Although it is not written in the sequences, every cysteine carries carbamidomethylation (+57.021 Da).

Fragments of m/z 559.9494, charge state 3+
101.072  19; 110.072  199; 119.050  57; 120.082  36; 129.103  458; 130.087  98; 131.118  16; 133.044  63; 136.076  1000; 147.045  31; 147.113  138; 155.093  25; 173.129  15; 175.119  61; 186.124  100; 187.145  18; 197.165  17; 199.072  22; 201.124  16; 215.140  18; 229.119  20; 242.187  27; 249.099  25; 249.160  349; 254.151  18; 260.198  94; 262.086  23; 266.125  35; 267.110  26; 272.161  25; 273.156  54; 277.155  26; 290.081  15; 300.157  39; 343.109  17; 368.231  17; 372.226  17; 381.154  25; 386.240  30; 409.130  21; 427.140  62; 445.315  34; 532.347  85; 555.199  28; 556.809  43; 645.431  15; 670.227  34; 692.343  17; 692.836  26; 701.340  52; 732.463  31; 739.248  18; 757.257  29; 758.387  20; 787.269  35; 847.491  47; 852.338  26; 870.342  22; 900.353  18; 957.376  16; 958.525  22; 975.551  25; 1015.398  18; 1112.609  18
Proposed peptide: YICEHQDSISGKLK (99%)
Elemental formula: C72H116N20O24S | Precursor error: +4.3 ppm | Matched intensity: 83% | Bond coverage: 10 of 13 | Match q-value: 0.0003 | Species: Equus caballus | Order not fixed by the main ion series: Y1-I2, C3-E4, G11-K12
Fragment matches: 147.11 y1 | 260.20 y2 | 445.32 y4 | 532.35 y5 | 645.43 y6 | 732.46 y7 | 847.49 y8 | 975.55 y9 | 1112.61 y10 | 556.81 y10++ | 701.34 y12++ | 277.16 b2 | 129.10 y1-H2O | 130.09 y1-NH3 | 242.19 y2-H2O | 958.53 y9-NH3 | 692.34 y12-H2O++ | 692.84 y12-NH3++ | 1015.40 b8-H2O | 249.16 a2 | 173.13 int(SI-CO) | 186.12 int(GK) | 201.12 int(SI) | 249.10 int(EH-H2O) | 262.09 int(CE-CO) | 266.13 int(HQ) | 267.11 int(EH) | 273.16 int(SGK) | 290.08 int(CE) | 381.15 int(HQD) | 386.24 int(ISGK) | 409.13 int(CEH-H2O) | 427.14 int(CEH) | 555.20 int(CEHQ) | 101.07 immonium Q | 110.07 immonium H | 133.04 immonium C(cam) | 136.08 immonium Y

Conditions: The sample derives from Equus caballus. Enzyme: trypsin. Note that the instrument was Q Exactive.